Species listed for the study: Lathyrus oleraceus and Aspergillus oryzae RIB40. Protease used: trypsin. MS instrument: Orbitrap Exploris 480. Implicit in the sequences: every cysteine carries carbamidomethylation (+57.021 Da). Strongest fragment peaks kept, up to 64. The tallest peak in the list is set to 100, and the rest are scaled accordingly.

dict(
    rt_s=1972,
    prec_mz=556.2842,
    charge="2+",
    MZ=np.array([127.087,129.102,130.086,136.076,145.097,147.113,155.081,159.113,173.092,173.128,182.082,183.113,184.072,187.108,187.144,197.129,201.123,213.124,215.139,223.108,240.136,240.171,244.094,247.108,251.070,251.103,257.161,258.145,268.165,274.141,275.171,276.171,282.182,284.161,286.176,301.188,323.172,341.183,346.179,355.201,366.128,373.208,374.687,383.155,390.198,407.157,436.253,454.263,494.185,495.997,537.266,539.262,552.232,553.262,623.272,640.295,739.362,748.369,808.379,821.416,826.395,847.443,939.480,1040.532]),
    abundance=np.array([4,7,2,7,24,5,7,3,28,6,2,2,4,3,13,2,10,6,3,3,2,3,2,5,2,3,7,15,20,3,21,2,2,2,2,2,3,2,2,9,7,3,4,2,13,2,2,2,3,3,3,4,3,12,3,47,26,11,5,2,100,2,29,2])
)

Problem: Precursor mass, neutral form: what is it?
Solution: With 1.00728 as the proton mass, (m/z − 1.00728) × 2 = 1110.554 Da.

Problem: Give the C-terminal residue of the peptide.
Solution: Lysine, written K.

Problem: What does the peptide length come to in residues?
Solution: 10 residues long.

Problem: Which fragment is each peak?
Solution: 826.40 y7 | 640.30 y5 | 939.48 y8 | 173.09 b2 | 739.36 y6 | 145.10 a2 | 275.17 y2 | 268.17 b3-H2O | 258.15 y2-NH3 | 187.14 internal TI-CO | 390.20 y3 | 553.26 y4 | 201.12 internal IS | 355.20 b4-H2O | 136.08 immonium Y | 155.08 b2-H2O | 257.16 y2-H2O | 129.10 y1-H2O | 366.13 internal SYD | 173.13 internal IS-CO | 147.11 y1 | 808.38 y7-H2O | 187.11 internal SV | 251.10 internal SY | 623.27 y5-NH3 | 373.21 b4 | 215.14 internal TI | 223.11 internal SY-CO | 159.11 internal SV-CO | 494.19 internal SYDQ | 274.14 internal SVS | 244.09 internal DQ | 197.13 internal TI-H2O | 183.11 internal IS-H2O | 1040.53 y9 | 286.18 b3 | 454.26 b5-H2O | 130.09 y1-NH3 | 407.16 internal YDQ

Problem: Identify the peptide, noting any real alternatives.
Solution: ATISVSYDQK (very strong, 99%)

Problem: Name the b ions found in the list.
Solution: b2, b3 and b4.

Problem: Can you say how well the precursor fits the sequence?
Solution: Against the calculated m/z of 556.2851, the error is -1.7 ppm.

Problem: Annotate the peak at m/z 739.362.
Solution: The ion y6 accounts for m/z 739.362: the last 6 residues (VSYDQK), charge 1+.

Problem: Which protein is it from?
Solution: DNA, SC026 (AO090026000357, Q2UF42, Aspergillus oryzae), residues 31 to 40.